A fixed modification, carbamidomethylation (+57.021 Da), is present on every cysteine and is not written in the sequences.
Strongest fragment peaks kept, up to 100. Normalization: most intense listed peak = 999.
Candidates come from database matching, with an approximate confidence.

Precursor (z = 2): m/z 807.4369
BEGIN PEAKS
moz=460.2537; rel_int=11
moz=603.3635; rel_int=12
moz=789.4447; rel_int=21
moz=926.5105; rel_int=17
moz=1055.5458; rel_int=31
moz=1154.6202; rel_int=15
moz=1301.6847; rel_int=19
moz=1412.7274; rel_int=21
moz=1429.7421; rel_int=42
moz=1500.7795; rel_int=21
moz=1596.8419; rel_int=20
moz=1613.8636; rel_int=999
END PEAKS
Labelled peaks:
m/z 1613.8636: p
m/z 1429.7421: y10
m/z 1055.5458: y7
m/z 1500.7795: y11
m/z 789.4447: y5
m/z 1412.7274: y10-NH3
m/z 1301.6847: y9
m/z 926.5105: y6
m/z 1154.6202: y8
m/z 603.3635: y4
m/z 460.2537: b4
Shortlist:
  LAQFVEHWK[hydroxyisobutyryl]ELK (prob. 0.85)
Formula: C77H116N18O20
Calculated monoisotopic mass: 1612.8613 Da
Mass error: -1.3 ppm
Share of listed intensity explained: 98%
Backbone bonds with an ion: 8 of 11
Measured neutral mass: 1612.859 Da
Order taken from the database: K9-K12

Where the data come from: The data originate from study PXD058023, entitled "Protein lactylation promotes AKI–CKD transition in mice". The sample is from Mus musculus. The sample: material: kidney. Proteins were digested with trypsin. Instrument for these spectra: timsTOF Pro. Fragment peaks have been charge-reduced to 1+ wherever their charge could be determined.